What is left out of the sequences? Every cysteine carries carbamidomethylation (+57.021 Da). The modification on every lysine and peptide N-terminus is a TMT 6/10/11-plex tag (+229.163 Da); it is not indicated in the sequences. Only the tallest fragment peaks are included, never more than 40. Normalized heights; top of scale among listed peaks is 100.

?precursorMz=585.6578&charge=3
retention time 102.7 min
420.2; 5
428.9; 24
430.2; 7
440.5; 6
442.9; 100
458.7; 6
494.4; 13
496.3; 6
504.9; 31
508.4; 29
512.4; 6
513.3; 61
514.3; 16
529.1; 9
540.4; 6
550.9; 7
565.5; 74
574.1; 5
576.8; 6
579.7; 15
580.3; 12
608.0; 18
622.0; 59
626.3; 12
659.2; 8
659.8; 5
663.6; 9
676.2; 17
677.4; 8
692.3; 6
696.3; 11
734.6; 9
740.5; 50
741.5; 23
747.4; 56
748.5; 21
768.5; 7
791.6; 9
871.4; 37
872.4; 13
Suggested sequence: AEVFAHMNIPQIR (confidence 99%)
Modifications: only the fixed ones
Elemental formula: C76[13C]4H128N21[15N]O20S
Theoretical neutral mass: 1753.9500 Da
Mass error: +0.9 ppm
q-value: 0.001
Order not shown by the fragments: A1-E2, P10-Q11, I12-R13
What each peak is:
430.2 b(2)
442.9 b(6)^2
504.9 y(8)^2
508.4 b(7)^2
513.3 y(4)
514.3 y(4) iso1
529.1 b(3)
540.4 y(9)^2
565.5 b(8)^2
579.7 p-H2O^3
622.0 b(9)^2
626.3 y(5)
663.6 y(11)^2
676.2 b(4)
677.4 b(4) iso1
734.6 b(11)^2
740.5 y(6)
741.5 y(6) iso1
747.4 b(5)
748.5 b(5) iso1
871.4 y(7)
872.4 y(7) iso1

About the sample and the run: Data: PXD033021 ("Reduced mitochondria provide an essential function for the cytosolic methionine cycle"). The biological source of the sample is Paratrimastix pyriformis. The protease here was trypsin. The mass spectrometer used was Orbitrap Fusion, with CID as the fragmentation method. Fragment m/z values are accurate only to about 0.5.